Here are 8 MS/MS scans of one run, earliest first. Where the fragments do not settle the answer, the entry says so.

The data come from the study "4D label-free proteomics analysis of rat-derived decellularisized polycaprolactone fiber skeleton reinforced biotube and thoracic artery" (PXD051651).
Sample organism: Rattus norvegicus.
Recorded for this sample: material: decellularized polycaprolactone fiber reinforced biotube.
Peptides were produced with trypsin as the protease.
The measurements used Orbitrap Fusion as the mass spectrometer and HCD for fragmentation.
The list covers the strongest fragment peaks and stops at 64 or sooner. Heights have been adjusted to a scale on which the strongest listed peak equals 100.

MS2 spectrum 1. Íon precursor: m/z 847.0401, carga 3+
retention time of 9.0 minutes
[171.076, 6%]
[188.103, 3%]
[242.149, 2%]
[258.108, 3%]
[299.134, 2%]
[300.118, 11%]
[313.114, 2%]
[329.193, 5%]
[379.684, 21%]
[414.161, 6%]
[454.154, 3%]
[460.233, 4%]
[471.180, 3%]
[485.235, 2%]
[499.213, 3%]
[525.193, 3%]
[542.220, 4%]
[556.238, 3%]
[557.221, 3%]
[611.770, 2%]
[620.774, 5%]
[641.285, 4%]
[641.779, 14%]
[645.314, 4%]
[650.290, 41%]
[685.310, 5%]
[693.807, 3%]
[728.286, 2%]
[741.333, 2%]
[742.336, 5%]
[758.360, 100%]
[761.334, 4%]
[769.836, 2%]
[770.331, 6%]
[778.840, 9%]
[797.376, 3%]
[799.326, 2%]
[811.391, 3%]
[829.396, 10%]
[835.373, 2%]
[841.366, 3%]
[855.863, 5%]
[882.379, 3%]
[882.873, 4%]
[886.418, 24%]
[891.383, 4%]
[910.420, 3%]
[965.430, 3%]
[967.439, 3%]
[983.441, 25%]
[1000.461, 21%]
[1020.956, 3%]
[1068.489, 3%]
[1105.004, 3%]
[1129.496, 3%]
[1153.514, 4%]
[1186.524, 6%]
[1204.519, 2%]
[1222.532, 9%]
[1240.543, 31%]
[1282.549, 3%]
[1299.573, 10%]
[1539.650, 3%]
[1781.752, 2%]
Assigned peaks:
  329.193 y3
  460.233 y4
  645.314 y6
  758.360 y7
  379.684 y7²⁺
  829.396 y8
  886.418 y9
  1000.461 y10
  1129.496 y11
  1186.524 y12
  1299.573 y13
  650.290 y13²⁺
  693.807 y14²⁺
  778.840 y16²⁺
  1020.956 y21²⁺
  1105.004 y23²⁺
  499.213 b6
  556.238 b7
  797.376 b9
  983.441 b11
  1153.514 b13
  1240.543 b14
  620.774 b14²⁺
  1539.650 b17
  770.331 b17²⁺
  855.863 b19²⁺
  1781.752 b20
  891.383 b20²⁺
  741.333 y7-NH3
  1282.549 y13-NH3
  641.285 y13-H2O²⁺
  641.779 y13-NH3²⁺
  769.836 y16-H2O²⁺
  313.114 b4-H2O
  965.430 b11-H2O
  1222.532 b14-H2O
  611.770 b14-H2O²⁺
  882.379 b20-H2O²⁺
  882.873 b20-NH3²⁺
  841.366 precursor-NH3³⁺
  171.076 GP(+15.99) internal
  242.149 P(+15.99)K internal
  258.108 P(+15.99)GS internal
  299.134 P(+15.99)GQ internal
  300.118 GEP(+15.99) internal
  414.161 P(+15.99)GEN internal
  471.180 P(+15.99)GENG internal
  542.220 P(+15.99)GENGA internal
  557.221 P(+15.99)GSP(+15.99)GE internal
Best candidate: GDTGPAGP(+15.99)KGEP(+15.99)GSP(+15.99)GENGAP(+15.99)GQMGPR
Estimated confidence: medium

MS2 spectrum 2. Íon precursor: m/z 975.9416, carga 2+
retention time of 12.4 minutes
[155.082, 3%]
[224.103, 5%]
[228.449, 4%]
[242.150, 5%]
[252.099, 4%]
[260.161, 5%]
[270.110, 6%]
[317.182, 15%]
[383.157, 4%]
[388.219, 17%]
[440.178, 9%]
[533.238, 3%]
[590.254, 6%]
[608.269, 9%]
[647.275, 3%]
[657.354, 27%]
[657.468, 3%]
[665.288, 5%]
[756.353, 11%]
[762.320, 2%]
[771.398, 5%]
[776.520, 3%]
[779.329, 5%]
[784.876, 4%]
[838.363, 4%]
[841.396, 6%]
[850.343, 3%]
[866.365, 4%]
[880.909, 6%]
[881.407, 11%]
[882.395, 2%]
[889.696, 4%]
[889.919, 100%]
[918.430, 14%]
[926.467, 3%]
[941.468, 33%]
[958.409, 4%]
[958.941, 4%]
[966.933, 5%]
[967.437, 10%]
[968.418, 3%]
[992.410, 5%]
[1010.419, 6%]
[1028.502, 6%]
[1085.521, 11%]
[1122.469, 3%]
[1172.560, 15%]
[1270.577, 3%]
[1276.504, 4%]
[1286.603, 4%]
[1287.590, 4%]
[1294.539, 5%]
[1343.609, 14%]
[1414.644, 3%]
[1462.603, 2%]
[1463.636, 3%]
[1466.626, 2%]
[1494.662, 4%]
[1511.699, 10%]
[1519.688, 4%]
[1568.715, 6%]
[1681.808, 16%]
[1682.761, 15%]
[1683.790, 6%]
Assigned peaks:
  260.161 y2
  317.182 y3
  388.219 y4
  657.354 y7
  771.398 y8
  941.468 y10
  1028.502 y11
  1085.521 y12
  1172.560 y13
  1286.603 y14
  1343.609 y15
  1414.644 y16
  1511.699 y17
  756.353 y17²⁺
  1568.715 y18
  784.876 y18²⁺
  1681.808 y19
  841.396 y19²⁺
  889.919 y20²⁺
  918.430 y21²⁺
  270.110 b3
  383.157 b4
  440.178 b5
  608.269 b7
  665.288 b8
  779.329 b9
  866.365 b10
  1010.419 b12
  1294.539 b15
  242.150 y2-H2O
  1494.662 y17-NH3
  880.909 y20-H2O²⁺
  881.407 y20-NH3²⁺
  252.099 b3-H2O
  590.254 b7-H2O
  647.275 b8-H2O
  762.320 b9-NH3
  992.410 b12-H2O
  1276.504 b15-H2O
  966.933 precursor-H2O²⁺
  967.437 precursor-NH3²⁺
  155.082 GP internal
Best candidate: DGPP(+15.99)GPAGNSGSP(+15.99)GNP(+15.99)GVAGP(+15.99)K
Estimated confidence: medium

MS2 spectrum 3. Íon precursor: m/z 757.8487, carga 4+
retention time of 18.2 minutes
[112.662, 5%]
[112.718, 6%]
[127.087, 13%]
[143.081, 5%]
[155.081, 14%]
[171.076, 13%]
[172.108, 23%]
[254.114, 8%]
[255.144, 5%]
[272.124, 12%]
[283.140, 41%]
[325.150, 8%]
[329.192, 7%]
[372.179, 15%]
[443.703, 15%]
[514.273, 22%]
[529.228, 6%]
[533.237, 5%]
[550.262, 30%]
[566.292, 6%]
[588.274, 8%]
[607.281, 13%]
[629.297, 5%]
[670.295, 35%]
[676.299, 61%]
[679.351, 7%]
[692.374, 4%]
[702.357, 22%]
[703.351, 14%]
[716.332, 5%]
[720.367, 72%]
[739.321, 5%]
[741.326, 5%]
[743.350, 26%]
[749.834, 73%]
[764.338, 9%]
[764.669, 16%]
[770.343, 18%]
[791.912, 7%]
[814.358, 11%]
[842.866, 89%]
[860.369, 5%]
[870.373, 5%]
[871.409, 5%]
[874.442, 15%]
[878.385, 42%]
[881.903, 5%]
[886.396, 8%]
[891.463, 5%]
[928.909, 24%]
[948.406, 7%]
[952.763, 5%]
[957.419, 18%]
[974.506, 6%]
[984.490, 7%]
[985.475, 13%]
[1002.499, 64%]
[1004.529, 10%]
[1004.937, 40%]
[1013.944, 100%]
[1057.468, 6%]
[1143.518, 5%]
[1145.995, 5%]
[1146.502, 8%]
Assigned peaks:
  329.192 y3
  514.273 y5
  629.297 y6
  716.332 y7
  886.396 y9
  443.703 y9²⁺
  1057.468 y11
  749.834 y15²⁺
  814.358 y16²⁺
  842.866 y17²⁺
  878.385 y18²⁺
  928.909 y19²⁺
  957.419 y20²⁺
  1013.944 y21²⁺
  676.299 y21³⁺
  770.343 y24³⁺
  155.081 b2
  325.150 b4
  550.262 b6
  607.281 b7
  720.367 b8
  874.442 b10
  1002.499 b11
  741.326 y15-NH3²⁺
  948.406 y20-H2O²⁺
  1004.937 y21-H2O²⁺
  1145.995 y24-H2O²⁺
  1146.502 y24-NH3²⁺
  533.237 b6-NH3
  702.357 b8-H2O
  984.490 b11-H2O
  985.475 b11-NH3
  127.087 a2
  692.374 a8
  974.506 a11
  143.081 P(+15.99)G-CO internal
  171.076 P(+15.99)G internal
  254.114 P(+15.99)GT-H2O internal
  272.124 P(+15.99)GT internal
  283.140 GPQ internal
  529.228 P(+15.99)GTAGE internal
  566.292 P(+15.99)GPQGL internal
Best candidate: GPP(+15.99)GPQGLPGQP(+15.99)GTAGEP(+15.99)GRDGNP(+15.99)GSDGQPGR
Estimated confidence: medium

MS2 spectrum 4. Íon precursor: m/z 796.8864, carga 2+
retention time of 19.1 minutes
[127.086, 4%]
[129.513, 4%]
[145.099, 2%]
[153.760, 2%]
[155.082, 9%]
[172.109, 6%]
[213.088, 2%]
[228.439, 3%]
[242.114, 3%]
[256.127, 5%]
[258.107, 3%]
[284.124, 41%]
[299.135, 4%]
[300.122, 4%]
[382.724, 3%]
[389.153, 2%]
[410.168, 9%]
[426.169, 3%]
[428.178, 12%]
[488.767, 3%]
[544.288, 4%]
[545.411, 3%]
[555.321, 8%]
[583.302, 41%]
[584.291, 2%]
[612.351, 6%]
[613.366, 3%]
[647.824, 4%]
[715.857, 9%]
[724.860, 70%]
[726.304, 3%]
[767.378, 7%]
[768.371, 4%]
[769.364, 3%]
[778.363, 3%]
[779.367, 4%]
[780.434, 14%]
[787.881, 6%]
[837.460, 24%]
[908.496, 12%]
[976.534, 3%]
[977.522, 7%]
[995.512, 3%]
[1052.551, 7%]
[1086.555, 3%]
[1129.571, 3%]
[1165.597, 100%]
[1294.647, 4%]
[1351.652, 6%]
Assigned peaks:
  555.321 y5
  612.351 y6
  780.434 y8
  837.460 y9
  908.496 y10
  1052.551 y12
  1165.597 y13
  583.302 y13²⁺
  1294.647 y14
  647.824 y14²⁺
  1351.652 y15
  724.860 y16²⁺
  768.371 y17²⁺
  242.114 b3
  299.135 b4
  428.178 b5
  977.522 y11-H2O
  715.857 y16-H2O²⁺
  410.168 b5-H2O
  787.881 precursor-H2O²⁺
  127.086 PG-CO internal
  155.082 PG internal
  258.107 P(+15.99)GS internal
  284.124 PGE internal
  300.122 GEP(+15.99) internal
Best candidate: GSPGEP(+15.99)GSAGPAGPP(+15.99)GLR
Estimated confidence: medium

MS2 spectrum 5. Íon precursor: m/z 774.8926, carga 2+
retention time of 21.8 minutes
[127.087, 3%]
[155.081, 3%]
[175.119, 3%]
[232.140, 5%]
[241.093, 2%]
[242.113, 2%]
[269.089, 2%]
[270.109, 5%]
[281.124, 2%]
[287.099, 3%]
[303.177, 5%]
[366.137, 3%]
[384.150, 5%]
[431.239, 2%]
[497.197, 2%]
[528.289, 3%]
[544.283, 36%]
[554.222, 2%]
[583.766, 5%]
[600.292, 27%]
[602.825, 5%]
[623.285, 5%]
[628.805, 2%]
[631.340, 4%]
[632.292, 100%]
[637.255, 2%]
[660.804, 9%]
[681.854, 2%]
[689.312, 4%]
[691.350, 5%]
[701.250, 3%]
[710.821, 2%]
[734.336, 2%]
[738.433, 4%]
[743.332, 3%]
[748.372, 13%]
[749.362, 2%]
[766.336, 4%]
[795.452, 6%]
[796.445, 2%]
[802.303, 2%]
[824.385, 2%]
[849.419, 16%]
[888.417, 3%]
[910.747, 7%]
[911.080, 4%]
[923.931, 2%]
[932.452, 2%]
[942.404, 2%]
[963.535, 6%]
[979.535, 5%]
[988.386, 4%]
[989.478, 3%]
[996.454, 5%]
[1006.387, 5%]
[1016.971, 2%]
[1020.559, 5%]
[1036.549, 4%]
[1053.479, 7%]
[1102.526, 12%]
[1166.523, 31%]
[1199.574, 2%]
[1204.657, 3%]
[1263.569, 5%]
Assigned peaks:
  175.119 y1
  303.177 y3
  528.289 y6
  738.433 y8
  795.452 y9
  963.535 y11
  1020.559 y12
  1204.657 y14
  602.825 y14²⁺
  631.340 y15²⁺
  681.854 y16²⁺
  270.109 b3-H2O
Best candidate: GETGP(+15.99)AGPAGPIGPAGAR
Estimated confidence: very low

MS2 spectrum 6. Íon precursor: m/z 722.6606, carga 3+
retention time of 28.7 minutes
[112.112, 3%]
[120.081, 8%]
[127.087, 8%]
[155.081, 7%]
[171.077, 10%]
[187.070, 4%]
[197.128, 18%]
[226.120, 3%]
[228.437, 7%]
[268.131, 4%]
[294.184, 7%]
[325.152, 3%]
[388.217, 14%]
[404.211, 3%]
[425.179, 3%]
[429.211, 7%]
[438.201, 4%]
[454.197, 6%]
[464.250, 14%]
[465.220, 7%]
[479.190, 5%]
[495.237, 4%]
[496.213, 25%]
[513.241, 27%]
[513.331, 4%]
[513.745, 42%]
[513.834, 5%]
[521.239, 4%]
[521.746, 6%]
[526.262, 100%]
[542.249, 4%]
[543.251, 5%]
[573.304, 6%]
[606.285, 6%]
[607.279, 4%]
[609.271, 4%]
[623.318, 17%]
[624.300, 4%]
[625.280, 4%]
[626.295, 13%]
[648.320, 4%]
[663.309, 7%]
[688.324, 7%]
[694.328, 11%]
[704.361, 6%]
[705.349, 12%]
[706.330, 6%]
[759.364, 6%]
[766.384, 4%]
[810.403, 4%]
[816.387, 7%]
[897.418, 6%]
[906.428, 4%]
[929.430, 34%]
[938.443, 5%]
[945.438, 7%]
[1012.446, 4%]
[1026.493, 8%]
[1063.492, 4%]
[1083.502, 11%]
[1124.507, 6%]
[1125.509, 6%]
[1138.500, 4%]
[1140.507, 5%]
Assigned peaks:
  388.217 y4
  573.304 y6
  688.324 y7
  759.364 y8
  816.387 y9
  929.430 y10
  465.220 y10²⁺
  1026.493 y11
  513.745 y11²⁺
  1083.502 y12
  542.249 y12²⁺
  187.070 b2
  454.197 b5
  1012.446 b11
  1140.507 b13
  706.330 y16-H2O²⁺
  226.120 AGP internal
  268.131 P(+15.99)GP internal
  325.152 GPP(+15.99)G internal
  438.201 P(+15.99)GPP(+15.99)G internal
  120.081 imm F
Best candidate: GEP(+15.99)GPP(+15.99)GP(+15.99)AGFAGPP(+15.99)GADGQP(+15.99)GAK
Estimated confidence: very low
Other candidates: GEP(+15.99)GP(+15.99)P(+15.99)GPAGFAGPP(+15.99)GADGQP(+15.99)GAK - very low
These differ only in where the modification sits.

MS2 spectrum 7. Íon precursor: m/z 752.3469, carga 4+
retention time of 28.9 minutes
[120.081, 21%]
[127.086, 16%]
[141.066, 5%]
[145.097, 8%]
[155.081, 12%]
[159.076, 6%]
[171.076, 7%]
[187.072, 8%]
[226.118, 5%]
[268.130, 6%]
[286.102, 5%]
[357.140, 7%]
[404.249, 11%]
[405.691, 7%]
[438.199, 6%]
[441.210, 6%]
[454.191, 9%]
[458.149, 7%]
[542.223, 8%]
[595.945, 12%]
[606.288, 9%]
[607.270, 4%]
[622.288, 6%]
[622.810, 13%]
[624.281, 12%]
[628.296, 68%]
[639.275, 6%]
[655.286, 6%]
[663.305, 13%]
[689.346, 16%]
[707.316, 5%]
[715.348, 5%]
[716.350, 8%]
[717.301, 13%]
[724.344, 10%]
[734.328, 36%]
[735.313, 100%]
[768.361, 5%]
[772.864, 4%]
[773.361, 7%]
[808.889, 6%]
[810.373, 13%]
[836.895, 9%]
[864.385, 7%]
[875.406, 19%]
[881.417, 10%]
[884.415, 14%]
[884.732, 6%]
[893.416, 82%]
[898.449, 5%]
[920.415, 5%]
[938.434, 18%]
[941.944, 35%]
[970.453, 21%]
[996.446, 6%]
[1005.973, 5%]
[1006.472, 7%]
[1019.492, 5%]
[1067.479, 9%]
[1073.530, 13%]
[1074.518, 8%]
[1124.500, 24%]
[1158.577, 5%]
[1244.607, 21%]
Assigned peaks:
  404.249 y4
  689.346 y7
  875.406 y9
  1244.607 y13
  622.810 y13²⁺
  715.348 y15²⁺
  772.864 y16²⁺
  836.895 y18²⁺
  893.416 y19²⁺
  595.945 y19³⁺
  941.944 y20²⁺
  628.296 y20³⁺
  970.453 y21²⁺
  1005.973 y22²⁺
  187.072 b2
  357.140 b4
  454.191 b5
  996.446 b11
  1067.479 b12
  1124.500 b13
  884.415 y19-H2O²⁺
  159.076 a2
  127.086 GP-CO internal
  155.081 GP internal
  171.076 P(+15.99)G internal
  226.118 GPA internal
  268.130 P(+15.99)GP internal
  286.102 P(+15.99)GD internal
  438.199 P(+15.99)GPP(+15.99)G internal
  542.223 P(+15.99)GADGQ internal
  120.081 imm F
  773.361 y16²⁺ iso1
  1006.472 y22²⁺ iso1
Best candidate: GEP(+15.99)GPP(+15.99)GPAGFAGPP(+15.99)GADGQP(+15.99)GAKGEP(+15.99)GDTGVK
Estimated confidence: very low

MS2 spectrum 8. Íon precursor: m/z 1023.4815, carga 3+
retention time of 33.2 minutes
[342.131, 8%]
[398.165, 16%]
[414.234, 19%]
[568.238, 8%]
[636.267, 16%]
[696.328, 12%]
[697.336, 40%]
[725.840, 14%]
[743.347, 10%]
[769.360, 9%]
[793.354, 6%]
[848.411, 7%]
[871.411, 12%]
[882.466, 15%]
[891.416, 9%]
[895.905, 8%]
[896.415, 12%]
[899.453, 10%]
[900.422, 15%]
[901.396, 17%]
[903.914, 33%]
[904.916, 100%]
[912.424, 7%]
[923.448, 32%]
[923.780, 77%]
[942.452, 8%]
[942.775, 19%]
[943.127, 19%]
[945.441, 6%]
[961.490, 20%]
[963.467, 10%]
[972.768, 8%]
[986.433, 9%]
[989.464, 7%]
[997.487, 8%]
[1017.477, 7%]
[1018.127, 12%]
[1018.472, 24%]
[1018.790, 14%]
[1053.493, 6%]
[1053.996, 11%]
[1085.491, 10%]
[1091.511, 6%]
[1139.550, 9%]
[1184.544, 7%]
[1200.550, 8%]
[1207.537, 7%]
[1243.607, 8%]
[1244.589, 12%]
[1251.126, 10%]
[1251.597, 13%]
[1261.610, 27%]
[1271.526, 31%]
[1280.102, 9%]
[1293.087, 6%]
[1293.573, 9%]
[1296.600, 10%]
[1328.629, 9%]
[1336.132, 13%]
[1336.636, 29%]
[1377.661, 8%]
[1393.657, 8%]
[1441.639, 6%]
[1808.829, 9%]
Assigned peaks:
  414.234 y4
  882.466 y9
  989.464 y21²⁺
  1053.493 y22²⁺
  1251.126 y26²⁺
  1336.132 y28²⁺
  398.165 b5
  568.238 b7
  793.354 b9
  963.467 b11
  1091.511 b12
  1261.610 b14
  895.905 y19-NH3²⁺
  945.441 b11-H2O
  1243.607 b14-H2O
  1244.589 b14-NH3
  1017.477 precursor-H2O³⁺
  1053.996 y22²⁺ iso1
  1336.636 y28²⁺ iso1
Best candidate: GDAGPP(+15.99)GPQGLQGIP(+15.99)GTSGPP(+15.99)GENGKPGEP(+15.99)GPK
Estimated confidence: very low